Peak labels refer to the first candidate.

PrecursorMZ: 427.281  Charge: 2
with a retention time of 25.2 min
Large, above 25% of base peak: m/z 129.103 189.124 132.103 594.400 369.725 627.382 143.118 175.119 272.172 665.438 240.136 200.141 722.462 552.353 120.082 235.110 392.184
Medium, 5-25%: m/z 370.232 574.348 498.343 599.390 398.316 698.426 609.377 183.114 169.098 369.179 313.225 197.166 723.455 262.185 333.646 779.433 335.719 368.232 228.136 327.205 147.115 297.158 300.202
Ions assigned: 132.10 [y1]; 183.11 [b2-NH3]; 189.12 [y2]; 200.14 [b2]; 240.14 [int(PAA)]; 262.19 [b5²⁺]; 297.16 [int(PAAG)]; 313.23 [b3]; 594.40 [b6]; 665.44 [b7]; 722.46 [b8]
Proposed sequence: KAIIPAAGL
Probability: 99%
Modifications: none; Formula: C40H72N10O10; Theoretical neutral mass: 852.5433 Da; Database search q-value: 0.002; Neutral mass: 852.547 Da; Peptide ends: one end was not made by the enzyme; Order taken from the database: K1-A2, I4-P5

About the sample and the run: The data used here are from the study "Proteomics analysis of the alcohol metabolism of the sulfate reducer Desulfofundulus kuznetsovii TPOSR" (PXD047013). Sample origin: Desulfofundulus sp. TPOSR. Sample details: strain: TPOSR (DSM 110707); genome: GCF_011393055.1; material: cells; treatment: methanol (20 mM) as electron donor; time: mid-exponential phase. Protein cleavage by trypsin. Data were collected with HCD fragmentation on Orbitrap Exploris 480.